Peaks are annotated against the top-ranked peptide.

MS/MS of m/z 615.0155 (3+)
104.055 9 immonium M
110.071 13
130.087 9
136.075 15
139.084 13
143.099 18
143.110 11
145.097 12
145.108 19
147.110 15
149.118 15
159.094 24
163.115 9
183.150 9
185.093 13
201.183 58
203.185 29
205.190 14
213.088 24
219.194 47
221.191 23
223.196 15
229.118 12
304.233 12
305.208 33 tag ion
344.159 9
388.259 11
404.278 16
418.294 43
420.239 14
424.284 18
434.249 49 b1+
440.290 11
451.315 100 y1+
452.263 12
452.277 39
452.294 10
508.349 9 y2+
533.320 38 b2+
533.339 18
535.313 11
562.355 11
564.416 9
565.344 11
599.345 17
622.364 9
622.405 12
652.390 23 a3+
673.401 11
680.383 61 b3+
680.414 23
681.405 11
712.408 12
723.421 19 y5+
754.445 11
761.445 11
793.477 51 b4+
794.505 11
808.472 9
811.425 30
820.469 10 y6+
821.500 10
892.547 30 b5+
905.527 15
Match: [iTRAQ8plex]-EVFLVMPTGGGK[iTRAQ8plex]
Probability: 0.99
Chemical formula: C70[13C]14H139N19[15N]2O22S
Theoretical neutral mass: 1842.0535 Da
Precursor mass error: -15.6 ppm
Bond coverage: 9 of 11
From protein: ATP-dependent DNA helicase (RECQL, A0ABI7YQG4)
Location: 147-158
Protein's organism: Felis catus
Observed mass: 1842.025 Da
Order not shown by the fragments: T8-G10

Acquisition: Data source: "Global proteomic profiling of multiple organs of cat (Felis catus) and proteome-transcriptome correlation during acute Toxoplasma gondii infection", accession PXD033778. The material is from Felis catus. The sample: time: 7 days post-infection. Cleaved with trypsin. Instrument = TripleTOF 5600.